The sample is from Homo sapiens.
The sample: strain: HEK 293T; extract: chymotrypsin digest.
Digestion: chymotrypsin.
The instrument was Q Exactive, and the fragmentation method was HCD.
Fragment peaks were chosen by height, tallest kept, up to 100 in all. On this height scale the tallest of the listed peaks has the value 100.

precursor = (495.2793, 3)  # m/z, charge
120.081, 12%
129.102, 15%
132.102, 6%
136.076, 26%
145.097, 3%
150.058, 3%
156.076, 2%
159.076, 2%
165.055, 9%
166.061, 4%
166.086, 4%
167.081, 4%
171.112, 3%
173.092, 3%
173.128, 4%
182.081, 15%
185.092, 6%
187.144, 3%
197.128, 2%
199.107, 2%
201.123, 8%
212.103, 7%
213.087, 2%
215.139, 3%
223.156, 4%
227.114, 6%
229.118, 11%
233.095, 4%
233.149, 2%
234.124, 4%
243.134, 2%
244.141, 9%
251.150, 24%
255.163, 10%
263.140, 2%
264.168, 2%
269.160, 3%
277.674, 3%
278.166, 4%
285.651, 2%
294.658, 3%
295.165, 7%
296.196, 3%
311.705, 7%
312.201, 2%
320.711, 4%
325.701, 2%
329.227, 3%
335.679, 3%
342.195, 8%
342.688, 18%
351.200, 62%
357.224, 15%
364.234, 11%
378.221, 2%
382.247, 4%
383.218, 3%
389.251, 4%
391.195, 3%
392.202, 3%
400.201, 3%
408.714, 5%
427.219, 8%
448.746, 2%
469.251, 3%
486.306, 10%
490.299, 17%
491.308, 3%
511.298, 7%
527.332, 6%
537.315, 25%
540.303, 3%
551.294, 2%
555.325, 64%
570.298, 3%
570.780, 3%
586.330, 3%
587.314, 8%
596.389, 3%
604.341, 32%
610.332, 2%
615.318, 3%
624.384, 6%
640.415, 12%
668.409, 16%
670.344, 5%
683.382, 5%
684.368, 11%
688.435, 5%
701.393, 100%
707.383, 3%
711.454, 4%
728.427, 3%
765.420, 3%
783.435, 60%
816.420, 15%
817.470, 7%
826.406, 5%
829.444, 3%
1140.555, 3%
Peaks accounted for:
* 132.102 = y1
* 233.149 = y2
* 389.251 = y3
* 490.299 = y4
* 604.341 = y5
* 701.393 = y6
* 351.200 = y6++
* 816.420 = y7
* 408.714 = y7++
* 244.141 = b2
* 357.224 = b3
* 555.325 = b5
* 278.166 = b5++
* 668.409 = b6
* 783.435 = b7
* 215.139 = y2-H2O
* 586.330 = y5-H2O
* 587.314 = y5-NH3
* 683.382 = y6-H2O
* 684.368 = y6-NH3
* 342.195 = y6-H2O++
* 342.688 = y6-NH3++
* 400.201 = y7-NH3++
* 227.114 = b2-NH3
* 537.315 = b5-H2O
* 269.160 = b5-H2O++
* 325.701 = b6-H2O++
* 765.420 = b7-H2O
* 383.218 = b7-H2O++
* 329.227 = a3
* 527.332 = a5
* 640.415 = a6
* 171.112 = int. PT-CO
* 185.092 = int. DP-CO
* 199.107 = int. PT
* 201.123 = int. ID-CO
* 212.103 = int. PN
* 213.087 = int. DP
* 229.118 = int. ID
* 427.219 = int. PTID
* 469.251 = int. PNTR
* 570.298 = int. PNTRT
Call: SRLPTIDPNTRTL - 99%
Modifications: none | Theoretical neutral mass: 1482.8154 Da | Explained intensity: 66% | Species: Homo sapiens | Neutral mass: 1482.816 Da | Stretches of unproven order: S1-R2, P4-T5